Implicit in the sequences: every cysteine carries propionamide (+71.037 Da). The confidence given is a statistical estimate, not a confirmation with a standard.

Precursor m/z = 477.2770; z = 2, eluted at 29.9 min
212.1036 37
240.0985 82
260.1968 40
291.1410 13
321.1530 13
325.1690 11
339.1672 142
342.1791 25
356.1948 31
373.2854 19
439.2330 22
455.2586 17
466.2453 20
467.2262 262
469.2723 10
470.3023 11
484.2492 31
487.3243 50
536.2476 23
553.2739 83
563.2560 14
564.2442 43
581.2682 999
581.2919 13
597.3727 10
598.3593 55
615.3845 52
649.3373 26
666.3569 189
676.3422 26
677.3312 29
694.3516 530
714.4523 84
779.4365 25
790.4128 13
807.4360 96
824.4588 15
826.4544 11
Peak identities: 260.1968 = y2, 373.2854 = y3, 487.3243 = y4, 615.3845 = y5, 714.4523 = y6, 240.0985 = b2, 339.1672 = b3, 467.2262 = b4, 581.2682 = b5, 694.3516 = b6, 807.4360 = b7, 470.3023 = y4-17, 598.3593 = y5-17, 321.1530 = b3-18, 563.2560 = b5-18, 564.2442 = b5-17, 676.3422 = b6-18, 677.3312 = b6-17, 790.4128 = b7-17, 212.1036 = a2, 439.2330 = a4, 553.2739 = a5, 666.3569 = a6, 342.1791 = int VQN, 356.1948 = int QNL, 455.2586 = int VQNL
Possible sequences:
  QE[-18.0106]VQNLIK, probability 90%
Elemental formula: C42H72N12O13 | Theoretical neutral mass: 952.5342 Da | Precursor error: +5.5 ppm | Share of listed intensity explained: 93% | Protein: Dihydropyrimidinase-related protein 3 (DPYSL3, Q14195) | Location: 150-157 | Taxon: Homo sapiens | Measured neutral mass: 952.539 Da

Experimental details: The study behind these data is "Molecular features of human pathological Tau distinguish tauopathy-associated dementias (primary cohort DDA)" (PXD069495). The analysed material came from Homo sapiens. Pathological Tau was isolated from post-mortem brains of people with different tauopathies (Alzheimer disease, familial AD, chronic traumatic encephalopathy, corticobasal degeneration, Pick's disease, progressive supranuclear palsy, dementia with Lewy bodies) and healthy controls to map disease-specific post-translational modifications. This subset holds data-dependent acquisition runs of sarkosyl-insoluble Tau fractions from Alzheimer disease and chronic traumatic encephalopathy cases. The sample: material: cerebral cortex; clinical group: chronic traumatic encephalopathy; extract: sarkosyl-insoluble fraction. The protein sample was treated with trypsin for digestion. Instrument: timsTOF Pro.